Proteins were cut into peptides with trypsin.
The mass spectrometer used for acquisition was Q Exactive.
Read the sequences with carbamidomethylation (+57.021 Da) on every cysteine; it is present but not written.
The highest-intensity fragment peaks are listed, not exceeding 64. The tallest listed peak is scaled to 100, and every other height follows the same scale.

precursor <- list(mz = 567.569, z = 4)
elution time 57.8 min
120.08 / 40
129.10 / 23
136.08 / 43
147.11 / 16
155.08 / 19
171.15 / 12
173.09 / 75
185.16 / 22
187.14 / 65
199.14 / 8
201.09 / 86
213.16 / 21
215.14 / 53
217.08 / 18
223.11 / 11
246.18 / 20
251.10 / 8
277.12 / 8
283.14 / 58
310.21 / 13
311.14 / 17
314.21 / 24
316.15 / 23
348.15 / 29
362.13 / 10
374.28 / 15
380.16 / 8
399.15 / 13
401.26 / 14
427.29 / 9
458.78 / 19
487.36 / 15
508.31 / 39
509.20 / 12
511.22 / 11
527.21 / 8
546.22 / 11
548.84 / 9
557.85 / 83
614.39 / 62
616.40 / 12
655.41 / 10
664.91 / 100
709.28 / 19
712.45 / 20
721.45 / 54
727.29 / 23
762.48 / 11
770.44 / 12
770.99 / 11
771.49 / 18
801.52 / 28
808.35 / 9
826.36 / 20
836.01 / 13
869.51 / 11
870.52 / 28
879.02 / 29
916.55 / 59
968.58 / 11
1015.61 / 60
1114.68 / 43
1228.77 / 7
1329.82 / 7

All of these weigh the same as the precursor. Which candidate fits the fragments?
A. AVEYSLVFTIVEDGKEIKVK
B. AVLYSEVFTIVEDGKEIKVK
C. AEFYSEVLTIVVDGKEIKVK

Option: C; peptide: AEFYSEVLTIVVDGKEIKVK. Looking at matched b and y ions, we get 9 for A, 9 for B and 23 for C.

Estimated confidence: 0.99
Peak annotations: immonium F at 120.08, y1-H2O at 129.10, immonium Y at 136.08, y1 at 147.11, internal VV-CO at 171.15, a2 at 173.09, internal VL-CO at 185.16, internal LT-CO at 187.14, internal VV at 199.14, b2 at 201.09, internal VL at 213.16, internal LT at 215.14, internal SE at 217.08, internal YS-CO at 223.11, y2 at 246.18, internal YS at 251.10, internal EF at 277.12, internal FY-CO at 283.14, internal FY at 311.14, internal VLT at 314.21, internal SEV at 316.15, b3 at 348.15, y3 at 374.28, y7^2+ at 401.26, internal VLTI at 427.29, y8^2+ at 458.78, y4 at 487.36, y9^2+ at 508.31, b4 at 511.22, internal EFYS at 527.21, y10-H2O^2+ at 548.84, y10^2+ at 557.85, y11^2+ at 614.39, y5 at 616.40, y12^2+ at 664.91, b6-H2O at 709.28, y13-H2O^2+ at 712.45, y13^2+ at 721.45, b6 at 727.29, y14^2+ at 770.99, y14^2+ isotope at 771.49, y7 at 801.52, b7-H2O at 808.35, b7 at 826.36, y16-NH3^2+ at 870.52, y16^2+ at 879.02, y8 at 916.55, y9 at 1015.61, y10 at 1114.68